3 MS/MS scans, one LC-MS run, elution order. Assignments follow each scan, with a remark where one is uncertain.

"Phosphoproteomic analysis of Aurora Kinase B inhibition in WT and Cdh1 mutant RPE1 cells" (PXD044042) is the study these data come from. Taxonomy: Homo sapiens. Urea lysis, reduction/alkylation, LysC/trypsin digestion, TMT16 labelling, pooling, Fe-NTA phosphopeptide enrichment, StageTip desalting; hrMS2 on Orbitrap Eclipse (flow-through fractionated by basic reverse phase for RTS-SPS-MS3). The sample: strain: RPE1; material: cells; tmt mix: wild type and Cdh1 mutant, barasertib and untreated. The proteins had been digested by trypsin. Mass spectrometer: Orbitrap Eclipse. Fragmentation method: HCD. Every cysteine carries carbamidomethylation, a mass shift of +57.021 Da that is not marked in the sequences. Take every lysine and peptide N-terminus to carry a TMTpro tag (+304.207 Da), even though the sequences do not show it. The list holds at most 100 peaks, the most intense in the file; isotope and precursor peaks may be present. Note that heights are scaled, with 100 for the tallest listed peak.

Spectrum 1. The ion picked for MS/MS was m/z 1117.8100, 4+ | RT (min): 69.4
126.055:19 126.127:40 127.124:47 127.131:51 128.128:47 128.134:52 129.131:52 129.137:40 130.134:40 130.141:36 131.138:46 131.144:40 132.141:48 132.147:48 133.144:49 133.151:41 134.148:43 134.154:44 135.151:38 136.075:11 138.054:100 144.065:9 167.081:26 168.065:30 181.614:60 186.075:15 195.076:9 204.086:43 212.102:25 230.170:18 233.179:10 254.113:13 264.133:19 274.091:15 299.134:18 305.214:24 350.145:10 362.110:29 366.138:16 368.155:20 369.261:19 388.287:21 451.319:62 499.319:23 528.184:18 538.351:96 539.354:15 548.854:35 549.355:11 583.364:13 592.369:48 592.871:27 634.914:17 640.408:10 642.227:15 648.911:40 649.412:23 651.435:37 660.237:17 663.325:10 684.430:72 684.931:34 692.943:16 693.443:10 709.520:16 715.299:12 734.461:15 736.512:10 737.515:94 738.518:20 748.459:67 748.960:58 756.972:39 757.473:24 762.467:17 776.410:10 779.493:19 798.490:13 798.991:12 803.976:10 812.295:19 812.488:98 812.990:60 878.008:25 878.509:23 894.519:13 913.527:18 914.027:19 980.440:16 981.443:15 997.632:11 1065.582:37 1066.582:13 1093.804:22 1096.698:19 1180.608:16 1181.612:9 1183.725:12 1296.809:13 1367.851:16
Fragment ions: 812.488 [b9++], 538.351 [y2], 737.515 [b1], 684.430 [b7++], 748.459 [b8++], 451.319 [y1], 812.990 [b9++ M+1], 748.960 [b8++ M+1], 129.131 [tag reporter], 128.134 [tag reporter], 127.131 [tag reporter], 133.144 [tag reporter], 132.147 [tag reporter], 592.369 [b5++], 132.141 [tag reporter], 127.124 [tag reporter], 128.128 [tag reporter], 131.138 [tag reporter], 134.154 [tag reporter], 134.148 [tag reporter], 133.151 [tag reporter], 648.911 [b6++], 129.137 [tag reporter], 126.127 [tag reporter], 130.134 [tag reporter], 131.144 [tag reporter], 135.151 [tag reporter], 651.435 [y3], 1065.582 [y7], 130.141 [tag reporter], 548.854 [b4++], 684.931 [b7++ M+1], 362.110 [PPS(ph) internal], 592.871 [b5++ M+1], 878.008 [b10++], 212.102 [PN internal], 305.214 [tag ion], 878.509 [b10++ M+1], 649.412 [b6++ M+1], 499.319 [b3++], 738.518 [b1 M+1], 369.261 [b1++], 914.027 [b11++ M+1], 779.493 [y4], 1096.698 [b4], 299.134 [PSN internal], 913.527 [b11++], 762.467 [y4-NH3], 660.237 [PPS(ph)PSN internal], 709.520 [a1], 1367.851 [b7], 539.354 [y2 M+1], 1066.582 [y7 M+1], 894.519 [y5], 583.364 [b5-H2O++], 1296.809 [b6], 1183.725 [b5], 136.075 [imm. Y], 549.355 [b4++ M+1], 997.632 [b3], 803.976 [b9-NH3++]
Best match: KPYVSLAQQMAPPS(ph)PSNSTPNSSSGSNGNDQLSK, probability 0.40; else KPYVSLAQQMAPPSPSNST(ph)PNSSSGSNGNDQLSK, probability 0.15; else KPYVSLAQQMAPPSPSNS(ph)TPNSSSGSNGNDQLSK, probability 0.10; else KPYVSLAQQMAPPSPS(ph)NSTPNSSSGSNGNDQLSK, probability 0.05
These differ only in where the modification sits.

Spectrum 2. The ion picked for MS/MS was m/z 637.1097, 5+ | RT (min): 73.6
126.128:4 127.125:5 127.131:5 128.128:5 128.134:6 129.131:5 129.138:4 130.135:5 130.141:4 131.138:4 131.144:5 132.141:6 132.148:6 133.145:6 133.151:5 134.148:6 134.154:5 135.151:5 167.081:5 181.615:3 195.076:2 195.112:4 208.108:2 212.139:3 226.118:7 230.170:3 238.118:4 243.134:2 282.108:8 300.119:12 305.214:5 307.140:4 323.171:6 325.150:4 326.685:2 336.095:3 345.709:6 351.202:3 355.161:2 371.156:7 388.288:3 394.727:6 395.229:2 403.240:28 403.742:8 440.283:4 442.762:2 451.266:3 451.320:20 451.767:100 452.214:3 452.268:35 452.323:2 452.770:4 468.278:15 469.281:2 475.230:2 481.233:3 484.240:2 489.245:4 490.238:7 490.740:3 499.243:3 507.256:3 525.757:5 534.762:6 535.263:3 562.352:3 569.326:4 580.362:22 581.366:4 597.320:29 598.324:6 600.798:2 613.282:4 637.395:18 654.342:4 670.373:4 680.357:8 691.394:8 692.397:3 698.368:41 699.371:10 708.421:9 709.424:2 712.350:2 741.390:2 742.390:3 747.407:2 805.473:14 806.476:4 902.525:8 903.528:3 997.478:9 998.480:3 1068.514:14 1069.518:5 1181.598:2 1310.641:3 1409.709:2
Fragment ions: 451.767 [y5++], 698.368 [b3], 452.268 [y5++ M+1], 597.320 [b2], 403.240 [y4++], 580.362 [y2], 451.320 [y1], 468.278 [b1], 805.473 [y4], 1068.514 [b7], 300.119 [PSD internal], 699.371 [b3 M+1], 997.478 [b6], 708.421 [y3], 902.525 [y5], 403.742 [y4++ M+1], 680.357 [b3-H2O], 691.394 [y3-NH3], 282.108 [PSD-H2O internal], 371.156 [PSDA internal], 226.118 [PQ internal], 598.324 [b2 M+1], 394.727 [y4-NH3++], 128.134 [tag reporter], 133.145 [tag reporter], 134.148 [tag reporter], 132.148 [tag reporter], 345.709 [y3-H2O++], 323.171 [PPQ internal], 132.141 [tag reporter], 305.214 [tag ion], 1069.518 [b7 M+1], 131.144 [tag reporter], 127.131 [tag reporter], 129.131 [tag reporter], 134.154 [tag reporter], 133.151 [tag reporter], 135.151 [tag reporter], 128.128 [tag reporter], 130.135 [tag reporter], 127.125 [tag reporter], 129.138 [tag reporter], 131.138 [tag reporter], 806.476 [y4 M+1], 126.128 [tag reporter], 452.770 [y5++ M+2], 195.112 [PP internal], 130.141 [tag reporter], 581.366 [y2 M+1], 440.283 [a1], 613.282 [PSDAIE internal], 670.373 [a3], 569.326 [a2], 452.214 [PPQE internal], 336.095 [S(ph)PA internal], 998.480 [b6 M+1], 562.352 [y2-H2O], 1310.641 [b9], 903.528 [y5 M+1], 692.397 [y3-NH3 M+1], 243.134 [IE internal], 484.240 [PSDAI internal], 355.161 [PQE internal], 469.281 [b1 M+1], 442.762 [y5-H2O++], 1409.709 [b10], 709.424 [y3 M+1], 395.229 [y4-NH3++ M+1], 1181.598 [b8]
Best match: YETPSDAIEVIS(ph)PASS(ph)PAPPQEK, probability 0.75; else YETPSDAIEVIS(ph)PAS(ph)SPAPPQEK, probability 0.15; else YETPSDAIEVISPAS(ph)S(ph)PAPPQEK, probability 0.10
These differ only in where the modification sits.
Protein match: Nuclear receptor corepressor 1 (NCOR1, O75376)

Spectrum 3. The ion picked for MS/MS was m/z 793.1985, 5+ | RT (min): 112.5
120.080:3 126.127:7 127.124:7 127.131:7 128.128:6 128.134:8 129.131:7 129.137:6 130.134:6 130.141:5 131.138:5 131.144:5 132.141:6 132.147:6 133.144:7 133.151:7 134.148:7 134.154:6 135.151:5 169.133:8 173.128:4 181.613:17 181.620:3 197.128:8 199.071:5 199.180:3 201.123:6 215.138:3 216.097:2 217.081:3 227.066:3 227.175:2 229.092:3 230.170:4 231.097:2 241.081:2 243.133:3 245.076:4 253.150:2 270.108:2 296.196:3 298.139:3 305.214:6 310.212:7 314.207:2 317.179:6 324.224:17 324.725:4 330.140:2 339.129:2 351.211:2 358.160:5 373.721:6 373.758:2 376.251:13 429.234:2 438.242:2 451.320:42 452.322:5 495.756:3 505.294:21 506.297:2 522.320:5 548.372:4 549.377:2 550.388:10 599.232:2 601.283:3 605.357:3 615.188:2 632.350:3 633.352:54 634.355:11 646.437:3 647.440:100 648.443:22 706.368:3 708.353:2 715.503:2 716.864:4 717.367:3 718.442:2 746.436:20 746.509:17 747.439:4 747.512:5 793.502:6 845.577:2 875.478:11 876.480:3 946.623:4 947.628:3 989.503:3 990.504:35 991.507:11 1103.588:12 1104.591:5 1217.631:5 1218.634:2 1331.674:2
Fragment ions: 647.440 [y3], 633.352 [b3], 451.320 [y1], 990.504 [b6], 648.443 [y3 M+1], 505.294 [b2], 746.436 [b4], 324.224 [y3++], 746.509 [y4], 376.251 [b1], 1103.588 [b7], 875.478 [b5], 991.507 [b6 M+1], 634.355 [b3 M+1], 550.388 [y2], 128.134 [tag reporter], 197.128 [VP internal], 169.133 [VP-CO internal], 127.131 [tag reporter], 133.144 [tag reporter], 126.127 [tag reporter], 134.148 [tag reporter], 127.124 [tag reporter], 133.151 [tag reporter], 129.131 [tag reporter], 132.147 [tag reporter], 201.123 [TV internal], 134.154 [tag reporter], 128.128 [tag reporter], 130.134 [tag reporter], 132.141 [tag reporter], 129.137 [tag reporter], 305.214 [tag ion], 131.144 [tag reporter], 135.151 [tag reporter], 130.141 [tag reporter], 452.322 [y1 M+1], 1217.631 [b8], 358.160 [IED internal], 199.071 [ES-H2O internal], 747.512 [y4 M+1], 1104.591 [b7 M+1], 131.138 [tag reporter], 747.439 [b4 M+1], 946.623 [y6], 245.076 [ED internal], 324.725 [y3++ M+1], 173.128 [TV-CO internal], 876.480 [b5 M+1], 605.357 [a3], 296.196 [VVP internal], 199.180 [LL-CO internal], 229.092 [NN internal], 217.081 [ES internal], 227.066 [ED-H2O internal], 243.133 [IE internal], 215.138 [IT internal], 947.628 [y6 M+1], 506.297 [b2 M+1], 845.577 [y5], 718.442 [a4], 1331.674 [b9], 1218.634 [b8 M+1], 216.097 [NT internal], 373.758 [y4++], 227.175 [LL internal], 231.097 [TE internal], 330.140 [NNT internal], 314.207 [ITV internal]
Best match: AEQIEDINNTGTESASEEGDDS(ph)LLITVVPVK, probability 0.30; else AEQIEDINNTGTESAS(ph)EEGDDSLLITVVPVK, probability 0.25; else AEQIEDINNTGTES(ph)ASEEGDDSLLITVVPVK, probability 0.25; else AEQIEDINNTGT(ph)ESASEEGDDSLLITVVPVK, probability 0.15
These differ only in where the modification sits.
Protein match: Nexilin (NEXN, Q0ZGT2)